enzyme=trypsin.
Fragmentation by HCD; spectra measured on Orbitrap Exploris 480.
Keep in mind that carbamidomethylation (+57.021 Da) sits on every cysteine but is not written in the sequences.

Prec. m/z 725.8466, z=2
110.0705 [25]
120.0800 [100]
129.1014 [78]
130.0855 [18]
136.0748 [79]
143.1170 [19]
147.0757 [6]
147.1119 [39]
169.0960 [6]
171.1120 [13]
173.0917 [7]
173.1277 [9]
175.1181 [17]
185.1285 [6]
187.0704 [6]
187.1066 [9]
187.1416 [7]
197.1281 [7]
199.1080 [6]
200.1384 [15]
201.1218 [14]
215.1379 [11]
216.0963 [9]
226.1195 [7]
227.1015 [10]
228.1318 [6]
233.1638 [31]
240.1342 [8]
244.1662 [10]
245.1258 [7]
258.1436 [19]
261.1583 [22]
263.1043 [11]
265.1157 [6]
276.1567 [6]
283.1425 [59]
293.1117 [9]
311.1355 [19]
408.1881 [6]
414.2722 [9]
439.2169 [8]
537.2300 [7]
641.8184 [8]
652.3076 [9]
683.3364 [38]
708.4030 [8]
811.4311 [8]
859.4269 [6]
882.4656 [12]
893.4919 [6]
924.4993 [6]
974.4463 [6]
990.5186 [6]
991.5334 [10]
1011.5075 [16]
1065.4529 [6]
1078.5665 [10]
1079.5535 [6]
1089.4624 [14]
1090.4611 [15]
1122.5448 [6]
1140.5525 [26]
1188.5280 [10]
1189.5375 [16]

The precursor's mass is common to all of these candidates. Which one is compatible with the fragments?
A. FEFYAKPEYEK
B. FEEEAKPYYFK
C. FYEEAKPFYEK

The answer is C.

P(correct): 0.99
Fragment ions: 147.1119 y1; 276.1567 y2; 439.2169 y3; 683.3364 y5; 811.4311 y6; 882.4656 y7; 1011.5075 y8; 1140.5525 y9; 652.3076 y10 2+; 311.1355 b2; 129.1014 y1-H2O; 130.0855 y1-NH3; 258.1436 y2-H2O; 1122.5448 y9-H2O; 283.1425 a2; 200.1384 internal-AK; 245.1258 internal-PF; 265.1157 internal-YE-CO; 293.1117 internal-YE; 408.1881 internal-PFY; 537.2300 internal-PFYE; 120.0800 immonium F; 136.0748 immonium Y